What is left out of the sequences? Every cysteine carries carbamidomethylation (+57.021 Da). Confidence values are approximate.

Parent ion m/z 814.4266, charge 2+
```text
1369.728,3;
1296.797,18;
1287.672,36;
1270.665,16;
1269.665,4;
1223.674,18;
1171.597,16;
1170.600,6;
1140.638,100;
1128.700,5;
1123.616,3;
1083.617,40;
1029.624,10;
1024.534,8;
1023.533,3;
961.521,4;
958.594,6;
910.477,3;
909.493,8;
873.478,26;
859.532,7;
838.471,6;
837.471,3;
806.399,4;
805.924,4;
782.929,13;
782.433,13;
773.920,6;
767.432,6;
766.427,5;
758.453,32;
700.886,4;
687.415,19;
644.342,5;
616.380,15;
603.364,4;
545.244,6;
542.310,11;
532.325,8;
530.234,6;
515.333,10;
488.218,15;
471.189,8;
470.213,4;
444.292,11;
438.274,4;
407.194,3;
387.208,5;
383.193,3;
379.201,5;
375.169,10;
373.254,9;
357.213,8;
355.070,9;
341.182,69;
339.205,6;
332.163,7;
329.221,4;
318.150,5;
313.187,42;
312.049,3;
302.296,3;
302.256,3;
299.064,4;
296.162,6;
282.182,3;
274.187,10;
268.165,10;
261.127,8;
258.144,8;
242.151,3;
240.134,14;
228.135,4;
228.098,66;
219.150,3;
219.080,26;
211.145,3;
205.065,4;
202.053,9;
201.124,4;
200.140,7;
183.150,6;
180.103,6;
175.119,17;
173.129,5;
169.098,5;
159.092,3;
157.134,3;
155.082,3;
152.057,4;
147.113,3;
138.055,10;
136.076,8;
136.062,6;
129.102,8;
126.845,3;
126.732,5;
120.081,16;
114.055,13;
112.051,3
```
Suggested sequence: [Acetyl]-ANIM[Oxidation]GPLDAATAAVVR
Confidence: 99%
Mods: acetylation on the N-terminus and oxidation on M4; Precursor mass error: -0.8 ppm; Share of listed intensity explained: 64%; Bonds covered: 14 of 15; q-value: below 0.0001; Protein's organism: Ectocarpus siliculosus; Measured neutral mass: 1626.839 Da; Order not fixed by the main ion series: P6-L7
Fragment annotation:
mz,ion
114.055,b(1)
155.082,int GP
175.119,y(1)
183.150,int PL-CO
200.140,int NI-CO
205.065,int M[Oxidation]G
211.145,int PL
228.098,b(2)
228.135,int NI
242.151,int AAV
261.127,int IM[Oxidation]
268.165,int GPL
274.187,y(2)
313.187,a(3)
318.150,int IM[Oxidation]G
341.182,b(3)
373.254,y(3)
375.169,int NIM[Oxidation]
383.193,int GPLD
444.292,y(4)
470.213,b(4)-H2O
471.189,b(4)-NH3
488.218,b(4)
515.333,y(5)
542.310,y(11) 2+
545.244,b(5)
616.380,y(6)
644.342,y(13) 2+
687.415,y(7)
700.886,y(14) 2+
758.453,y(8)
782.433,precursor-CH4SO 2+
782.929,precursor-CH4SO 2+ iso1
805.924,precursor-NH3 2+
873.478,y(9)
1083.617,y(11)
1123.616,y(12)-NH3
1140.638,y(12)
1223.674,y(13)-CH4SO
1269.665,y(13)-H2O
1287.672,y(13)
Further peaks fit a co-eluting peptide: GSIVVFDAAYAPFIR (2+, m/z 813.44): b(3) 258.144, b(4) 357.213, y(4) 532.325, y(5) 603.364, y(6) 766.427, y(9) 1023.533, y(10) 1170.600

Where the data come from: The sample analysed here came from Ectocarpus siliculosus. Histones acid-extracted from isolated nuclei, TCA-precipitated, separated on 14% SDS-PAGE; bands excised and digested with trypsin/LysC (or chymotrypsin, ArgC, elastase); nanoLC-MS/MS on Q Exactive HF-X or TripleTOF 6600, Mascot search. Digestion protease: trypsin. Which instrument and fragmentation? Q Exactive HF-X and HCD.